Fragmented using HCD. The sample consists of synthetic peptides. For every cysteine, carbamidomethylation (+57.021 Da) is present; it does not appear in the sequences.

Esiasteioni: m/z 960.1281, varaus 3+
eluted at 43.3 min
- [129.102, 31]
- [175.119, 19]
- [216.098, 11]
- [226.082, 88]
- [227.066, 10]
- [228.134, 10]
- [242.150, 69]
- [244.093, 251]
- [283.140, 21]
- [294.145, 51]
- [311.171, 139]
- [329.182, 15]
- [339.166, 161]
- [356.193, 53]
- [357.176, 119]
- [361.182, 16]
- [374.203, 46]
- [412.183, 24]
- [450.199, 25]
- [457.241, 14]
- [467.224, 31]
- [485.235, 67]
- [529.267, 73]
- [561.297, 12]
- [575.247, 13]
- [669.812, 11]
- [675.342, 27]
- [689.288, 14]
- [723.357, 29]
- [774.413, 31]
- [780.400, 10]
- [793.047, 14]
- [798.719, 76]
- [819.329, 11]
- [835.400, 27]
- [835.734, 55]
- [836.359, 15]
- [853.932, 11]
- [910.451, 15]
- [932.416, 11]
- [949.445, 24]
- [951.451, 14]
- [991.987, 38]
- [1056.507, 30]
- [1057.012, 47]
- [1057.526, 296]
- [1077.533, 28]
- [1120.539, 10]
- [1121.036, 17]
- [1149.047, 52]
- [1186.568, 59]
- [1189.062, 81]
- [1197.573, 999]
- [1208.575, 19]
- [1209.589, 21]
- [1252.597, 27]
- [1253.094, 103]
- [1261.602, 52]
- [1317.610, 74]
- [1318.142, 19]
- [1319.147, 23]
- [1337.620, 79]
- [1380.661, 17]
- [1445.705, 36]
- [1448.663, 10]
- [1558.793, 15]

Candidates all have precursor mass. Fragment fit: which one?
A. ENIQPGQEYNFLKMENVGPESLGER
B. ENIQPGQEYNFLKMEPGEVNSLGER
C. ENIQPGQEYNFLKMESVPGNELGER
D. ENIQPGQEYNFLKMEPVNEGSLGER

Result: B, ENIQPGQEYNFLKMEPGEVNSLGER.

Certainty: 99%
Fragment annotation: 175.119: y1; 361.182: y3; 561.297: y5; 675.342: y6; 774.413: y7; 1057.526: y10; 529.267: y10(2+); 1186.568: y11; 1317.610: y12; 1445.705: y13; 723.357: y13(2+); 1558.793: y14; 910.451: y16(2+); 991.987: y17(2+); 1056.507: y18(2+); 1120.539: y19(2+); 1149.047: y20(2+); 1197.573: y21(2+); 1261.602: y22(2+); 1318.142: y23(2+); 244.093: b2; 357.176: b3; 485.235: b4; 457.241: y4-17; 1189.062: y21-17(2+); 1252.597: y22-18(2+); 1253.094: y22-17(2+); 226.082: b2-18; 227.066: b2-17; 339.166: b3-18; 467.224: b4-18; 216.098: a2; 329.182: a3; 228.134: internal-NI; 242.150: internal-IQ; 283.140: internal-QPG; 356.193: internal-NIQ; 412.183: internal-PGQE; 575.247: internal-PGQEY; 689.288: internal-PGQEYN; 1057.012: y18(2+)+i; 1121.036: y19(2+)+i